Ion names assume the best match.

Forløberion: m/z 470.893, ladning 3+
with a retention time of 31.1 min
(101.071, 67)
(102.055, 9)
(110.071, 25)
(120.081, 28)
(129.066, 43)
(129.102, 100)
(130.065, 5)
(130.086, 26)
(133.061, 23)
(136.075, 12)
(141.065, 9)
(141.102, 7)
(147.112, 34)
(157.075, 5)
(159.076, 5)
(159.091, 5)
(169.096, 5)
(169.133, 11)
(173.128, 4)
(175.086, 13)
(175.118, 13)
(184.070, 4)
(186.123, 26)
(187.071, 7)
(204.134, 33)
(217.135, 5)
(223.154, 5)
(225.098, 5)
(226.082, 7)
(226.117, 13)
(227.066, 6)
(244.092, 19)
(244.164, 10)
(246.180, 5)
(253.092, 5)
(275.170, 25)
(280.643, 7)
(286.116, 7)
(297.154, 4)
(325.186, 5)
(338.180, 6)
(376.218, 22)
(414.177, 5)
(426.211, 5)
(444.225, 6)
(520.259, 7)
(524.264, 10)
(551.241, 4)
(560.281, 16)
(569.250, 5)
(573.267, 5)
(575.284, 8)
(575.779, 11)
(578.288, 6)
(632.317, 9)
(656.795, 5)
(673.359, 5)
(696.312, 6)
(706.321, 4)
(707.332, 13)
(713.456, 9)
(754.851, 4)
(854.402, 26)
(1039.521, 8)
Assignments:
a2: 101.071
Imm-E: 102.055
Imm-F: 120.081
b2: 129.066
y1-H2O: 129.102
y1-NH3: 130.086
y1: 147.112
int(AD-CO): 159.076
Imm-W: 159.091
y2-H2O: 186.123
int(AD): 187.071
y2: 204.134
b3-H2O: 226.082
b3: 244.092
y3: 275.170
y5-H2O++: 280.643
y4: 376.218
y9++: 520.259
y5-H2O: 560.281
y10-H2O++: 575.284
y10-NH3++: 575.779
y5: 578.288
y6: 707.332
y7: 854.402
y9: 1039.521
Top hit: GADQGKFEW(ox)TAGK (confidence 90%)
Molecular formula: C62H91N17O21
Monoisotopic mass: 1409.6575 Da
Bond coverage: 10 of 12
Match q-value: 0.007
Observed mass: 1409.657 Da

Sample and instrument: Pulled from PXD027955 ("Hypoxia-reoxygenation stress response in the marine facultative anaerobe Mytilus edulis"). Sampled organism(s): Mytilus edulis. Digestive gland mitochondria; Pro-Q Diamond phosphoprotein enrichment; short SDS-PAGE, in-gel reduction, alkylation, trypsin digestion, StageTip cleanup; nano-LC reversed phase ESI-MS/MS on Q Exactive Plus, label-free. The sample: material: digestive gland mitochondria; extract: phosphoprotein enrichment; treatment: hypoxia-reoxygenation (10 min anoxia, 15 min reoxygenation). The peptides come from proteins digested with trypsin.